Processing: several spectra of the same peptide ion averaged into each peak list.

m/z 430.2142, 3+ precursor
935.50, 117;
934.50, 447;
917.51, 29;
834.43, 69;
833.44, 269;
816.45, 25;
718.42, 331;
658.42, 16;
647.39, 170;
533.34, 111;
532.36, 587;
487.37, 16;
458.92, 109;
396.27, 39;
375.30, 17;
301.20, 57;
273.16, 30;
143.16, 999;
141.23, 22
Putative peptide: GLAITDADHYGR, probability 0.90
Mods: none; Explained intensity: 94%; Order not fixed by the main ion series: G1-I4, H9-R12
Fragment ions:
  143.16 a2
  458.92 y8-H2O^2
  532.36 y4
  533.34 y4 13C
  647.39 y5
  718.42 y6
  816.45 y7-NH3
  833.44 y7
  834.43 y7 13C
  917.51 y8-NH3
  934.50 y8
  935.50 y8 13C

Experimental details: Species: Zea mays. For these spectra the fragmentation method was HCD. Fragment m/z values are accurate only to about 0.5.